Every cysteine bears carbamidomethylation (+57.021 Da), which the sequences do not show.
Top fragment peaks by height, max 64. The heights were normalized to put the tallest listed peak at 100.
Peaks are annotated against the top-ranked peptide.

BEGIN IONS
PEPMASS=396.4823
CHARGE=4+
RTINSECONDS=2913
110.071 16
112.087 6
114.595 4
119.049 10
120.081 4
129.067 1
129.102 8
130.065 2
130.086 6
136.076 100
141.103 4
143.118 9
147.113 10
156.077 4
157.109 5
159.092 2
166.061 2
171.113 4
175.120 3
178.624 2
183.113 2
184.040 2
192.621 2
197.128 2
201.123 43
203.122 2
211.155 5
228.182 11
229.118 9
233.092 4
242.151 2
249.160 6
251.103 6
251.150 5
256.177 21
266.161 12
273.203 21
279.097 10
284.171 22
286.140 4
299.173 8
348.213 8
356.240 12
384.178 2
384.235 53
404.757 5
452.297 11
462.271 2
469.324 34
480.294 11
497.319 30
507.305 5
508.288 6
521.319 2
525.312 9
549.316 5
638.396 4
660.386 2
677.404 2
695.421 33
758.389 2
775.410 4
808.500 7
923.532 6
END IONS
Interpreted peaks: y1 +K at 147.11, y2 +H at 284.17, y4 +QI at 525.31, y5 +L at 638.40, y6 +G at 695.42, y6 2+ at 348.21, y7 +L at 808.50, y7 2+ at 404.76, y8 +D at 923.53, y8 2+ at 462.27, b2 +RV at 256.18, b3 +Q at 384.24, b3 2+ at 192.62, b4 +L at 497.32, b4 2+ at 249.16, b5 +Y at 660.39, b6 +D at 775.41, y1-H2O at 129.10, y1-NH3 at 130.09, y2-H2O at 266.16, y4-H2O at 507.31, y4-NH3 at 508.29, b2-NH3 2+ at 120.08, b4-NH3 at 480.29, b6-NH3 at 758.39, a2 at 228.18, a3 at 356.24, a4 at 469.32, LG-CO internal at 143.12, LG internal at 171.11, DL-CO internal at 201.12, DL internal at 229.12, QL internal at 242.15, YD-CO internal at 251.10, IH internal at 251.15, YD internal at 279.10, DLG internal at 286.14, GLQ internal at 299.17, immonium H at 110.07, immonium R-NH3 at 112.09, immonium Y at 136.08
Matches:
1. RVQLYDLGLQIHK (99%)
PTMs: none
Calculated mass: 1581.8991 Da
Mass error: +0.6 ppm
Bond coverage: 10 of 12
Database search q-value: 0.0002
Protein match: Lipopolysaccharide-binding protein (LBP, P18428)
Location: 455-467
Observed mass: 1581.900 Da

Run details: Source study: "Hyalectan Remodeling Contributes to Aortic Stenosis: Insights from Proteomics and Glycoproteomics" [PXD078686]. Sample origin: Homo sapiens. The sample: material: aortic valve leaflet; extract: 4 M guanidine hydrochloride extract (core matrisome), deglycosylated. The sample was digested using trypsin. MS2 spectra: HCD, acquired on Q Exactive HF.